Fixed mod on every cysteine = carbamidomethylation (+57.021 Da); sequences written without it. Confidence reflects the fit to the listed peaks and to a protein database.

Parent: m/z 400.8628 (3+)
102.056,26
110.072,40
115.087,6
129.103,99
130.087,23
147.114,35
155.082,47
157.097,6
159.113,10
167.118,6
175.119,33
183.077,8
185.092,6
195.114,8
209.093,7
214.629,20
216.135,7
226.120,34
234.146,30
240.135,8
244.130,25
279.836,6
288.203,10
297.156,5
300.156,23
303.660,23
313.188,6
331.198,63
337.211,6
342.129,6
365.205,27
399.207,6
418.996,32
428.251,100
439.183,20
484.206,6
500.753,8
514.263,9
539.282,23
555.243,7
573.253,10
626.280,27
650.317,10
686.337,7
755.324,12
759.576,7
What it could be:
1) EAADKEEPPSK | 99%
Mods: none
Monoisotopic mass: 1199.5670 Da
Precursor error: -0.4 ppm
Matched intensity: 59%
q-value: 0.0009
Protein match: Cleavage and polyadenylation specificity factor subunit 1 (CPSF1, Q10570)
Residues: 410-420
Measured neutral mass: 1199.567 Da
Residues the ladder does not order: E1-A2, A3-K5
Annotation: 428.251 = y4; 129.103 = y1-H2O; 331.198 = y3; 147.114 = y1; 234.146 = y2; 626.280 = b6-H2O; 102.056 = a1; 244.130 = a3; 539.282 = y5-H2O; 130.087 = y1-NH3; 214.629 = y4++; 755.324 = b7-H2O; 195.114 = PP internal; 183.077 = b2-H2O; 500.753 = y9++; 686.337 = y6; 216.135 = y2-H2O; 399.207 = y7-NH3++; 167.118 = PP-CO internal; 157.097 = y3-H2O++; 313.188 = y3-H2O; 185.092 = PS internal

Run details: Recorded for this sample: material: SDS-PAGE gel band of immunoprecipitate; treatment: immunoprecipitation with monoclonal antibody; extract: antibody pull-down, in-gel digest. The protease here was trypsin. Method used for fragmentation: HCD.